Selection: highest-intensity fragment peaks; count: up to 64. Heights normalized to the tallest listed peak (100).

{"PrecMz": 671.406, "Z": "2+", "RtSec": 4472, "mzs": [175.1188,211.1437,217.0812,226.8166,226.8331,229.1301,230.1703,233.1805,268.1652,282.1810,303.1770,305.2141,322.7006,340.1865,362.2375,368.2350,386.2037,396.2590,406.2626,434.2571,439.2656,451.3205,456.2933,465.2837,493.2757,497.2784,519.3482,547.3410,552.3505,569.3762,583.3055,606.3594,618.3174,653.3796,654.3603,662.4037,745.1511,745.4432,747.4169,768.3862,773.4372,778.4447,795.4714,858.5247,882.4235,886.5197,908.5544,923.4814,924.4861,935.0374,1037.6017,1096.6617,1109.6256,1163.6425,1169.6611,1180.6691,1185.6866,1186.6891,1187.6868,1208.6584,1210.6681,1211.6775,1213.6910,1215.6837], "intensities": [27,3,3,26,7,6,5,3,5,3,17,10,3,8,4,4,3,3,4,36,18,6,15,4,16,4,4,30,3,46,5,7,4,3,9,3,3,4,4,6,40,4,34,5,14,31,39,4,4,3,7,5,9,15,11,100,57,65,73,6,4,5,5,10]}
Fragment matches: y5 at 569.3762, b4 at 773.4372, y8 at 908.5544, b1 at 434.2571, y7 at 795.4714, b5 at 886.5197, b2 at 547.3410, y1 at 175.1188, y4-NH3 at 439.2656, y4 at 456.2933, whole tag at 305.2141, int(LPE) at 340.1865, y2-NH3 at 229.1301, b7 at 1096.6617, a5 at 858.5247, a4 at 745.4432, a1 at 406.2626, y7-NH3 at 778.4447, a2 at 519.3482, int(PIA) at 282.1810, precursor-H2O^2+ at 662.4037, y5-NH3 at 552.3505
Matches: {"(tmtpro)-ELPELPIAR": "secure"}
Theoretical neutral mass: 1340.7988 Da
Share of listed intensity explained: 41%
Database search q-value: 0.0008
Source protein: Aspartyl/glutamyl-tRNA(Asn/Gln) amidotransferase subunit B (gatB, P61341)
Position in protein: 294-302
Precursor neutral mass: 1340.797 Da
Residues the ladder does not order: P3-E4, P6-I7

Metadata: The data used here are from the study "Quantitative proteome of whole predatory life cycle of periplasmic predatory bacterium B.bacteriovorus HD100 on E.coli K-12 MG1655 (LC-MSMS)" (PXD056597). Species: Bdellovibrio bacteriovorus HD100. Experimental condition: strain: HD100 and K-12 MG1655; material: cell pellet; genotype: wild type; medium: Ca/HEPES buffer. Proteolysis: trypsin. Instrument: Orbitrap Fusion Lumos.